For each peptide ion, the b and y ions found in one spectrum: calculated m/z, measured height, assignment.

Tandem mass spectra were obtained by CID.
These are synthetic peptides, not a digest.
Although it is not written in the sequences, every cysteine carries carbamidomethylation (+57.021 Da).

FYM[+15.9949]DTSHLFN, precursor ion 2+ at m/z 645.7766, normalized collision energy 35
579.750 ... 100 [b9++]; 980.414 ... 35 [y8]; 1011.424 ... 32 [b8]; 1158.492 ... 28 [b9]
506.216 ... 27 [b8++]; 833.379 ... 20 [y7]; 573.201 ... 13 [b4]; 617.304 ... 12 [y5]
311.139 ... 12 [b2]; 718.352 ... 10 [y6]; 280.129 ... 10 [y2]; 898.340 ... 9 [b7]
458.174 ... 9 [b3]; 572.242 ... 8 [y9++]; 530.272 ... 7 [y4]; 490.711 ... 5 [y8++]
674.249 ... 5 [b5]; 449.674 ... 5 [b7++]; 393.213 ... 3 [y3]; 761.281 ... 2 [b6]
1143.478 ... 2 [y9]; 417.193 ... 1 [y7++]; 309.156 ... 1 [y5++]

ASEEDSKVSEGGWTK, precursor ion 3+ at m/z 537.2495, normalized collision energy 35
726.336 ... 100 [y13++]; 661.815 ... 50 [y12++]; 597.293 ... 25 [y11++]; 548.283 ... 20 [y5]
769.852 ... 20 [y14++]; 764.357 ... 15 [y7]; 677.325 ... 12 [y6]; 382.682 ... 9 [y7++]
747.316 ... 7 [b7]; 496.264 ... 6 [y9++]; 846.384 ... 5 [b8]; 423.696 ... 5 [b8++]
467.212 ... 5 [b9++]; 491.261 ... 5 [y4]; 417.162 ... 3 [b4]; 560.244 ... 3 [b11++]
863.426 ... 3 [y8]; 432.217 ... 3 [y8++]; 159.076 ... 3 [b2]; 374.161 ... 3 [b7++]
732.318 ... 2 [b14++]; 539.780 ... 2 [y10++]; 588.754 ... 2 [b12++]; 933.416 ... 2 [b9]
434.240 ... 2 [y3]; 619.221 ... 2 [b6]; 288.119 ... 1 [b3]; 248.160 ... 1 [y2]
339.166 ... 1 [y6++]; 532.189 ... 1 [b5]; 274.645 ... 1 [y5++]; 681.794 ... 1 [b13++]
1176.501 ... 1 [b12]; 991.521 ... 1 [y9]; 1062.459 ... 1 [b10]; 1078.553 ... 1 [y10]
246.134 ... 1 [y4++]

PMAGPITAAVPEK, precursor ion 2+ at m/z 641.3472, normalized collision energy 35
1053.594 ... 100 [y11]; 373.208 ... 70 [y3]; 909.486 ... 61 [b10]; 982.557 ... 47 [y10]
925.535 ... 46 [y9]; 229.101 ... 17 [b2]; 715.398 ... 17 [y7]; 614.351 ... 14 [y6]
300.138 ... 12 [b3]; 810.418 ... 12 [b9]; 567.296 ... 10 [b6]; 357.159 ... 10 [b4]
472.277 ... 9 [y4]; 1184.634 ... 8 [y12]; 543.314 ... 8 [y5]; 1135.582 ... 6 [b12]
592.821 ... 6 [y12++]; 668.344 ... 6 [b7]; 739.381 ... 4 [b8]; 358.203 ... 4 [y7++]
463.271 ... 4 [y9++]; 454.212 ... 3 [b5]; 828.483 ... 2 [y8]; 276.155 ... 2 [y2]
527.301 ... 2 [y11++]; 1006.539 ... 2 [b11]; 491.782 ... 1 [y10++]; 414.745 ... 1 [y8++]

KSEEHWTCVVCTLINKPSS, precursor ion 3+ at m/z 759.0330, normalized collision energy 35
815.871 ... 100 [b13++]; 993.482 ... 90 [b16++]; 872.413 ... 70 [b14++]; 628.790 ... 63 [b10++]
645.357 ... 61 [y6]; 579.256 ... 38 [b9++]; 532.273 ... 31 [y5]; 1019.519 ... 30 [y9]
929.435 ... 23 [b15++]; 859.488 ... 22 [y8]; 708.805 ... 20 [b11++]; 739.871 ... 19 [y13++]
290.135 ... 14 [y3]; 1073.998 ... 14 [y18++]; 611.278 ... 10 [b5]; 689.347 ... 10 [y12++]
1256.573 ... 9 [b10]; 1118.587 ... 9 [y10]; 1085.525 ... 8 [b18++]; 1157.504 ... 8 [b9]
529.722 ... 8 [b8++]; 418.230 ... 7 [y4]; 609.332 ... 6 [y11++]; 901.440 ... 6 [y15++]
1058.436 ... 6 [b8]; 797.358 ... 4 [b6]; 898.405 ... 4 [b7]; 510.263 ... 4 [y9++]
559.797 ... 4 [y10++]; 474.219 ... 3 [b4]; 399.182 ... 3 [b6++]; 1030.482 ... 3 [y17++]
1217.656 ... 3 [y11]; 430.248 ... 2 [y8++]; 1377.687 ... 2 [y12]; 1042.009 ... 1 [b17++]
1416.604 ... 1 [b11]; 345.177 ... 1 [b3]; 306.143 ... 1 [b5++]; 266.640 ... 1 [y5++]
216.134 ... 1 [b2]; 1630.735 ... 1 [b13]; 379.724 ... 1 [y7++]; 323.182 ... 1 [y6++]
1517.651 ... 1 [b12]

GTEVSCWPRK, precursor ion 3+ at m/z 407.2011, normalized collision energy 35
531.263 ... 100 [y8++]; 466.742 ... 31 [y7++]; 417.208 ... 14 [y6++]; 159.076 ... 7 [b2]
581.787 ... 3 [y9++]; 288.119 ... 2 [b3]; 373.692 ... 2 [y5++]; 537.245 ... 1 [b9++]
293.677 ... 1 [y4++]; 147.113 ... 1 [y1]; 474.219 ... 1 [b5]; 586.346 ... 1 [y4]
200.637 ... 1 [y3++]; 152.111 ... 1 [y2++]; 833.409 ... 1 [y6]; 917.382 ... 1 [b8]

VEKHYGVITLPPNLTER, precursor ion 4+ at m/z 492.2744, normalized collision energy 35
570.824 ... 100 [b10++]; 413.725 ... 86 [y7++]; 405.209 ... 62 [y3]; 483.601 ... 36 [b13+++]
724.898 ... 35 [b13++]; 729.389 ... 16 [y6]; 619.351 ... 14 [b11++]; 518.293 ... 13 [y4]
463.758 ... 10 [b8++]; 514.282 ... 9 [b9++]; 632.336 ... 9 [y5]; 413.236 ... 9 [b11+++]
445.587 ... 6 [b12+++]; 309.508 ... 5 [b8+++]; 304.162 ... 4 [y2]; 554.979 ... 4 [b15+++]
407.216 ... 3 [b7++]; 259.650 ... 3 [y4++]; 365.198 ... 3 [y6++]; 470.267 ... 3 [y8++]
781.440 ... 2 [b14++]; 229.118 ... 2 [b2]; 667.877 ... 2 [b12++]; 520.790 ... 2 [y9++]
577.332 ... 1 [y10++]; 826.442 ... 1 [y7]; 926.509 ... 1 [b8]; 537.295 ... 1 [y14+++]
813.425 ... 1 [b7]; 175.119 ... 1 [y1]; 714.357 ... 1 [b6]; 657.336 ... 1 [b5]
203.108 ... 1 [y3++]; 869.486 ... 1 [y15++]; 655.377 ... 1 [y12++]; 380.885 ... 1 [b10+++]
357.213 ... 1 [b3]; 626.867 ... 1 [y11++]; 329.171 ... 1 [b5++]; 1140.641 ... 1 [b10]
179.110 ... 1 [b3++]; 1027.557 ... 1 [b9]; 805.438 ... 1 [y14++]; 238.790 ... 1 [b6+++]
494.272 ... 1 [b4]; 831.964 ... 1 [b15++]; 1153.658 ... 1 [y10]; 939.526 ... 1 [y8]
165.429 ... 1 [b4+++]

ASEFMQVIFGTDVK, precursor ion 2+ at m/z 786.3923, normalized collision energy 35
666.346 ... 100 [y6]; 519.277 ... 59 [y5]; 779.430 ... 59 [y7]; 906.439 ... 49 [b8]
1006.557 ... 47 [y9]; 878.498 ... 45 [y8]; 1053.507 ... 45 [b9]; 1137.597 ... 31 [y10]
1110.529 ... 18 [b10]; 462.256 ... 17 [y4]; 1211.577 ... 16 [b11]; 694.286 ... 16 [b6]
1425.672 ... 15 [b13]; 1284.666 ... 15 [y11]; 361.208 ... 13 [y3]; 566.228 ... 12 [b5]
793.355 ... 9 [b7]; 1326.604 ... 6 [b12]; 707.358 ... 6 [y12++]; 435.187 ... 6 [b4]
246.181 ... 5 [y2]; 642.836 ... 2 [y11++]; 750.874 ... 2 [y13++]; 390.219 ... 2 [y7++]
288.119 ... 2 [b3]; 569.302 ... 2 [y10++]; 1413.708 ... 1 [y12]; 503.782 ... 1 [y9++]

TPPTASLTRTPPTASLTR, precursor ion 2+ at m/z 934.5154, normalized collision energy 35
925.510 ... 100 [b9]; 842.473 ... 37 [y8]; 1026.558 ... 16 [b10]; 835.465 ... 13 [y16++]
943.521 ... 11 [y9]; 883.992 ... 10 [y17++]; 1693.912 ... 7 [b17]; 786.939 ... 4 [y15++]
1392.748 ... 3 [b14]; 657.380 ... 3 [y12++]; 847.460 ... 3 [b17++]; 736.415 ... 3 [y14++]
700.896 ... 3 [y13++]; 745.420 ... 2 [y7]; 668.361 ... 2 [b7]; 769.409 ... 2 [b8]
796.936 ... 2 [b16++]; 1592.864 ... 2 [b16]; 600.838 ... 2 [y11++]; 1200.670 ... 2 [y11]
476.283 ... 1 [y4]; 562.309 ... 1 [b11++]; 1123.611 ... 1 [b11]; 648.367 ... 1 [y6]
1479.780 ... 1 [b15]; 740.394 ... 1 [b15++]; 555.277 ... 1 [b6]; 547.320 ... 1 [y5]
1099.622 ... 1 [y10]; 389.251 ... 1 [y3]; 463.259 ... 1 [b9++]; 1400.786 ... 1 [y13]
1321.711 ... 1 [b13]; 1572.870 ... 1 [y15]; 472.264 ... 1 [y9++]; 468.245 ... 1 [b5]
610.835 ... 1 [b12++]; 296.160 ... 1 [b3]; 1313.754 ... 1 [y12]; 397.208 ... 1 [b4]
661.359 ... 1 [b13++]; 1220.663 ... 1 [b12]; 550.315 ... 1 [y10++]; 276.167 ... 1 [y2]
1766.976 ... 1 [y17]